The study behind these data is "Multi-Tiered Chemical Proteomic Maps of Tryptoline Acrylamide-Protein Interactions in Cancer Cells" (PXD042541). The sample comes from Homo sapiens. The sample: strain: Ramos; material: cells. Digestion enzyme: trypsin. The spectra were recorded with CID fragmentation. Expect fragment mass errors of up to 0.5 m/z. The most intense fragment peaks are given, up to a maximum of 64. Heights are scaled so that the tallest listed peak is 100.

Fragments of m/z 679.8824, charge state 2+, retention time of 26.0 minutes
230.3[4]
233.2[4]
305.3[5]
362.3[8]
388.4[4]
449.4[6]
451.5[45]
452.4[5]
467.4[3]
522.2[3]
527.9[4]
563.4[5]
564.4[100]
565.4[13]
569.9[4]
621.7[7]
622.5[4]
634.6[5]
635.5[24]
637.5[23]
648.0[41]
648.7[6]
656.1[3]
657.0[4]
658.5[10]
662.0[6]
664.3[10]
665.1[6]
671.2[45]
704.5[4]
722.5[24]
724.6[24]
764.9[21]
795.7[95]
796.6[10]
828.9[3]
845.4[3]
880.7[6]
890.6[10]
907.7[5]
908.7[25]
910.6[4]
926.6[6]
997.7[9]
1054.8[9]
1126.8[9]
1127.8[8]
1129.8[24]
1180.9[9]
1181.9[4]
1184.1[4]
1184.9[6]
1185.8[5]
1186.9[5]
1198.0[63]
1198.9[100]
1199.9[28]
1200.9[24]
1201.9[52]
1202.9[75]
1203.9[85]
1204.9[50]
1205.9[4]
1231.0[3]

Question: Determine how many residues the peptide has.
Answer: Length: 7 residues.

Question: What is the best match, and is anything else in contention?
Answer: [+304.2071]-GSDASWK[+304.2071]
Match confidence: confident, 99%
Alternative assignments: none

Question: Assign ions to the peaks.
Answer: [(451.5, "y1 +K[+304.2071]"), (637.5, "y2 +W"), (724.6, "y3 +S"), (795.7, "y4 +A"), (910.6, "y5 +D"), (997.7, "y6 +S"), (362.3, "b1 +[+304.2071]-G"), (449.4, "b2 +S"), (564.4, "b3 +D"), (635.5, "b4 +A"), (722.5, "b5 +S"), (908.7, "b6 +W"), (704.5, "b5-H2O"), (890.6, "b6-H2O"), (880.7, "a6"), (671.2, "prec-H2O++"), (452.4, "y1 isotope"), (565.4, "b3 isotope"), (796.6, "y4 isotope")]